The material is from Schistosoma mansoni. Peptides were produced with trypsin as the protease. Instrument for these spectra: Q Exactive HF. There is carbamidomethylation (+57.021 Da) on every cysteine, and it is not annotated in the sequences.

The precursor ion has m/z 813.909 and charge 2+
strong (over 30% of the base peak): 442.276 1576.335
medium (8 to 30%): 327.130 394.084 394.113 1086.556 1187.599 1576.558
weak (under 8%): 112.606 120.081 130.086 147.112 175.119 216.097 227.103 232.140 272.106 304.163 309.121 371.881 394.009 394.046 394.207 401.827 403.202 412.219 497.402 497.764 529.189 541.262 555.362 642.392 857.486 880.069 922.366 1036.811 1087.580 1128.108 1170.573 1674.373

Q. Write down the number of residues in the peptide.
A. Residues: 15.

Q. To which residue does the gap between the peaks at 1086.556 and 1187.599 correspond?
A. Taking the difference yields 101.043, in agreement with threonine (T), residue mass 101.048.

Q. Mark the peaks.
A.
y1	175.119
internal NT	216.097
y2	232.140
b3-H2O	309.121
b3	327.130
y4	442.276
b5	541.262
y5	555.362
y6	642.392
y8	857.486
y10	1086.556
y11-NH3	1170.573
y11	1187.599

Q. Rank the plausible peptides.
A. (-17.03)-QNTITNDNTSIPIGR
Match confidence: 0.99
Other contenders: none found